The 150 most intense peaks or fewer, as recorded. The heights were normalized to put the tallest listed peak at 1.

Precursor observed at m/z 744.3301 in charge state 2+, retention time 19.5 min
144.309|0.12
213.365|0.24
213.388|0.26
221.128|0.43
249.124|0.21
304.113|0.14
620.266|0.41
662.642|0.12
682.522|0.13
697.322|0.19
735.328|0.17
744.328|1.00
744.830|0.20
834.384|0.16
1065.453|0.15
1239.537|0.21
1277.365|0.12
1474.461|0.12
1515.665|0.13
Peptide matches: {"TFSSSGSHSFGSGSR": "90%"}
Monoisotopic mass: 1486.6437 Da
Error: +1.3 ppm
Matched intensity: 69%
Backbone bonds with an ion: 4 of 14
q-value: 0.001
Measured neutral mass: 1486.646 Da
Assigned peaks:
m/z 221.128: a_2
m/z 249.124: b_2
m/z 620.266: y_13 2+
m/z 697.322: y_7
m/z 735.328: precursor-H2O 2+
m/z 744.328: precursor 2+
m/z 744.830: precursor 2+ isotope
m/z 834.384: y_8
m/z 1065.453: y_11
m/z 1239.537: y_13

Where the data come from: Sample origin: Maribacter sp. MAR_2009_72. Protease: trypsin. Mass spectrometer Q Exactive HF, fragmentation HCD.